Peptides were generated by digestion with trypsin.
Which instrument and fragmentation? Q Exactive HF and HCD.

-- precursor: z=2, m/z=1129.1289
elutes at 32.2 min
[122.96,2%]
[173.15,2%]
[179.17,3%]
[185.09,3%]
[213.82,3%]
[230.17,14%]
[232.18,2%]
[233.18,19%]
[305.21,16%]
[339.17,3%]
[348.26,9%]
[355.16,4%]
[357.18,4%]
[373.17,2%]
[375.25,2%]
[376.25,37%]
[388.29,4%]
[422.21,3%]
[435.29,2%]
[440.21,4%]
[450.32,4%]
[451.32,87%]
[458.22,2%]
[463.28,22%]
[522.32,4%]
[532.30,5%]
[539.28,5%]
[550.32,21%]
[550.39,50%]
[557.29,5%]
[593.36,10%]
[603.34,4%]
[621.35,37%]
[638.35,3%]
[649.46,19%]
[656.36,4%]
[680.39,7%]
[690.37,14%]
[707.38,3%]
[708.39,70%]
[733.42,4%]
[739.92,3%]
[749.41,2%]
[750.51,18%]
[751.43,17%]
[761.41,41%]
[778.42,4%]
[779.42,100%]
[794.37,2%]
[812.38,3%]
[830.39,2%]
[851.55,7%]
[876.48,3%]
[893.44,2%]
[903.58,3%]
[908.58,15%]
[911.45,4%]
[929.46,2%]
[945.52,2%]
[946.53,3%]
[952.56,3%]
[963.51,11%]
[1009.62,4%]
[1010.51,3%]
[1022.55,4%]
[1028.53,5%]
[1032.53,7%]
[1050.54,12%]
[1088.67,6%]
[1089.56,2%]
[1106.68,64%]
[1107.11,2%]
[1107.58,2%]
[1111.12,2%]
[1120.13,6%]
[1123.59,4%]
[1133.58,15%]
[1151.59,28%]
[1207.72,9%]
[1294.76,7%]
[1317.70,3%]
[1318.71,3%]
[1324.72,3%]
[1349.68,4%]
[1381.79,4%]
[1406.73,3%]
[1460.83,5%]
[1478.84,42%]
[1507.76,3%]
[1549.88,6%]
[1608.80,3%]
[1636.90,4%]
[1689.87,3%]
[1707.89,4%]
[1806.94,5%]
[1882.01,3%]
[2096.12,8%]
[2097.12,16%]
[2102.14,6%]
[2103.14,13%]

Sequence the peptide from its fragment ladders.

The precursor at m/z 1129.1289 with charge 2+ has a neutral mass of 2256.243 Da.

y ladder from the C-terminus, baseline water + proton = 19.018:
y1 451.32: +432.30 = K(+304.21)
y2 550.39: +99.07 = V
y3 649.46: +99.07 = V
y4 750.51: +101.05 = T
y5 851.55: +101.04 = T
y6 908.58: +57.03 = G
y7 1009.62: +101.04 = T
y8 1106.68: +97.06 = P
y9 1207.72: +101.04 = T
y10 1294.76: +87.04 = S
y11 1381.79: +87.03 = S
y12 1478.84: +97.05 = P
y13 1549.88: +71.04 = A
y14 1636.90: +87.02 = S
y? 1882.01: +245.11 = an unassigned stretch
What is left from the last y ion to MH+: 375.24 = A with the terminal +304.21

b-ion ladder, read starting at the N-terminus, from a single proton (1.007):
b1 376.25: +375.24 = A with the terminal +304.21
b2 463.28: +87.03 = S
b3 550.32: +87.04 = S
b4 621.35: +71.03 = A
b5 708.39: +87.04 = S
b6 779.42: +71.03 = A
b7 876.48: +97.06 = P
b8 963.51: +87.03 = S
b9 1050.54: +87.03 = S
b10 1151.59: +101.05 = T
b12 1349.68: +198.09 = maybe P + T; order not shown
b14 1507.76: +158.08 = maybe A + S, or G + T; order not shown
b15 1608.80: +101.04 = T
b16 1707.89: +99.09 = V
b17 1806.94: +99.05 = V
The gap from the last b ion to the whole peptide (MH+, less water) is 432.30, which corresponds to K(+304.21)

Assigned peptide [TMTpro]-ASSASAPSSTPTGTTVVK[TMTpro], theoretical mass 2256.246 Da.

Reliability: 99%
Ions assigned: internal PS at 185.09, tag ion at 305.21, a1 at 348.26, internal TPTG at 357.18, internal PSST at 373.17, b1 at 376.25, a2 at 435.29, y1 at 451.32, internal PTGTT at 458.22, b2 at 463.28, a3 at 522.32, b3-H2O at 532.30, b3 at 550.32, y2 at 550.39, internal PTGTTV at 557.29, a4 at 593.36, b4-H2O at 603.34, b4 at 621.35, y3 at 649.46, a5 at 680.39, b5-H2O at 690.37, b5 at 708.39, y12²⁺ at 739.92, y4 at 750.51, a6 at 751.43, b6-H2O at 761.41, b6 at 779.42, y5 at 851.55, b7 at 876.48, y6 at 908.58, b8 at 963.51, y7 at 1009.62, a9 at 1022.55, b9-H2O at 1032.53, b9 at 1050.54, y8-H2O at 1088.67, y8 at 1106.68, precursor-H2O²⁺ at 1120.13, a10 at 1123.59, b10-H2O at 1133.58, b10 at 1151.59, y9 at 1207.72, y10 at 1294.76, b12 at 1349.68, y11 at 1381.79, y12-H2O at 1460.83, y12 at 1478.84, b14 at 1507.76, y13 at 1549.88, b15 at 1608.80, y14 at 1636.90, b16-H2O at 1689.87, b16 at 1707.89, b17 at 1806.94, y17 at 1882.01